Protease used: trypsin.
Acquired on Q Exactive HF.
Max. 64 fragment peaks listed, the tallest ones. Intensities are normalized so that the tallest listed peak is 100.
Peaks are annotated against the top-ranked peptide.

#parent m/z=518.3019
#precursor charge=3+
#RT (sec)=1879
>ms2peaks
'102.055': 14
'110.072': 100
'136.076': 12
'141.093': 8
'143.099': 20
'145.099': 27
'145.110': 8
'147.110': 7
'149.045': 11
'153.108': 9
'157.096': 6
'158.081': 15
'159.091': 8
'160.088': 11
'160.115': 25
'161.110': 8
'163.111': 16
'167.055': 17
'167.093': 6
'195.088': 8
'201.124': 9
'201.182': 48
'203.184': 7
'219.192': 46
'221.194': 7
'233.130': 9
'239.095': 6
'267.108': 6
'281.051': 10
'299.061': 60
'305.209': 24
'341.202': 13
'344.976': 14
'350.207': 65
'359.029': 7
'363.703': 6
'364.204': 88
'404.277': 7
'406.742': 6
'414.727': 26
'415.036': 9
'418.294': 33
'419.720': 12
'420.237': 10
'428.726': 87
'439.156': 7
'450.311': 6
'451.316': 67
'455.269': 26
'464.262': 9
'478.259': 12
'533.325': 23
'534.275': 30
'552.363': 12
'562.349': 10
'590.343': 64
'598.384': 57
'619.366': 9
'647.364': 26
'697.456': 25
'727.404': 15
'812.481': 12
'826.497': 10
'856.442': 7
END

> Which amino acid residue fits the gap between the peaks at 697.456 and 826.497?
Delta = 129.041; match: glutamate (E) (residue mass 129.043).

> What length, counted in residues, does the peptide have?
Number of residues: 8.

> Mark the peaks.
y1+ +K(itraq8): 451.316
y2+ +F: 598.384
y3+ +V: 697.456
y4+ +E: 826.497
b1+ +(itraq8)-L: 418.294
b2+ +N(deam): 533.325
b3+ +G: 590.343
b4+ +H: 727.404
b4++: 364.204
b5+ +E: 856.442
b5++: 428.726
b6++ +V: 478.259
b5-H2O++: 419.720
a3+: 562.349
int(GH-CO): 167.093
int(GH): 195.088
int(HE): 267.108
int(N(deam)GHE): 439.156
E immonium: 102.055
H immonium: 110.072
whole tag: 305.209

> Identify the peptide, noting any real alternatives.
{"(itraq8)-LN(deam)GHEVFK(itraq8)": "firm, 99%"}

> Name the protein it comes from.
Beta-1,3-glucan-binding protein (P81182), residues 421 to 428 (other genes whose proteins hold it: 1).

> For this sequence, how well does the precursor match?
Expected m/z 518.3030; deviation -2.0 ppm.

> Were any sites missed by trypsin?
Missed cleavages: none.